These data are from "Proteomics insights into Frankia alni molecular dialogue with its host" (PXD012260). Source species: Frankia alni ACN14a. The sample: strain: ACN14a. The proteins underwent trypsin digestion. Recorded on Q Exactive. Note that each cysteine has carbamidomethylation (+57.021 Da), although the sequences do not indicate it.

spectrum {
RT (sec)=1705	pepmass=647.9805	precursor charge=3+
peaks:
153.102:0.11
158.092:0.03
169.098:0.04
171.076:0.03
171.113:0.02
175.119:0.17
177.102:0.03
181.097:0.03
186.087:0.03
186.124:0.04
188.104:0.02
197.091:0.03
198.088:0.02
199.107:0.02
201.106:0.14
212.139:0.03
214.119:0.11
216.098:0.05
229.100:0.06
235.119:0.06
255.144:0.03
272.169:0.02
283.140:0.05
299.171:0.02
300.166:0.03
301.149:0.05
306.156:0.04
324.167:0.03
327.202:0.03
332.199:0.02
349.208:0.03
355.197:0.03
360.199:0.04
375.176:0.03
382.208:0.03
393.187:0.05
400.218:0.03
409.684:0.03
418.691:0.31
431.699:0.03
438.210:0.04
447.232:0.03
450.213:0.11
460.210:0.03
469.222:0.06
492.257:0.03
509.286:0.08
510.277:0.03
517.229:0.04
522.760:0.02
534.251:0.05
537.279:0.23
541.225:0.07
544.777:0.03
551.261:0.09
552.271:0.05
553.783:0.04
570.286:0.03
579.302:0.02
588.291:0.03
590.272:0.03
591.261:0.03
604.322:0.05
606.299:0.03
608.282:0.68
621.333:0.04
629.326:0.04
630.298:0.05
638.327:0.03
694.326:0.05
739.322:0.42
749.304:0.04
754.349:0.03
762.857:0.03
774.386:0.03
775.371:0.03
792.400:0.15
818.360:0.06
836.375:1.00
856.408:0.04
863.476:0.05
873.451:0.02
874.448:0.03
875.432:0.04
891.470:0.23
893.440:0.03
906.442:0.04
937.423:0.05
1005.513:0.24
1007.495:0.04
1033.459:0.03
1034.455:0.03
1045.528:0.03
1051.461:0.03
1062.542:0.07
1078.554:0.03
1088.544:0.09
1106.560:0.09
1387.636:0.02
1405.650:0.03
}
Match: VNSVHPTGVNTPMGTGSMR
Confidence: 99%
Alternatives: n/a
Formula: C79H132N26O27S2; Calculated mass: 1940.9197 Da; Precursor mass error: +0.0 ppm; Cleavages seen: 15 of 18; Source protein: Carveol dehydrogenase ((+)-trans-carveol dehydrogenase) (CDH), NAD(P)-binding domain (FRAAL3338, Q0RKH6); Protein positions: 182-200; Species: Frankia alni; Neutral mass: 1940.920 Da; Stretches of unproven order: V1-N2, P6-G8
Matched peaks: 158.092 [y1-NH3] | 171.113 [int. PT-CO] | 175.119 [y1] | 181.097 [int. PT-H2O] | 186.124 [a2] | 188.104 [int. NT-CO] | 197.091 [b2-NH3] | 198.088 [int. NT-H2O] | 199.107 [int. PT] | 201.106 [int. PM-CO] | 214.119 [b2] | 216.098 [int. NT] | 229.100 [int. PM] | 235.119 [int. HP] | 283.140 [b3-H2O] | 301.149 [b3] | 306.156 [y2] | 324.167 [int. SVH] | 355.197 [int. PTGV] | 375.176 [y3-H2O] | 382.208 [b4-H2O] | 393.187 [y3] | 400.218 [b4] | 409.684 [y8-H2O^2] | 418.691 [y8^2] | 438.210 [int. NSVH] | 450.213 [y4] | 460.210 [y9-H2O^2] | 509.286 [a5] | 517.229 [y10-H2O^2] | 537.279 [b5] | 544.777 [b11-H2O^2] | 551.261 [y5] | 553.783 [b11^2] | 570.286 [int. PTGVNT] | 590.272 [y6-H2O] | 591.261 [y6-NH3] | 608.282 [y6] | 694.326 [y14-H2O^2] | 739.322 [y7] | 762.857 [y15-H2O^2] | 774.386 [b8-H2O] | 775.371 [b16^2] | 792.400 [b8] | 818.360 [y8-H2O] | 836.375 [y8] | 863.476 [a9] | 873.451 [b9-H2O] | 874.448 [b9-NH3] | 891.470 [b9] | 937.423 [y9] | 1005.513 [b10] | 1033.459 [y10-H2O] | 1034.455 [y10-H2O isotope] | 1051.461 [y10] | 1088.544 [b11-H2O] | 1106.560 [b11] | 1387.636 [y14-H2O] | 1405.650 [y14]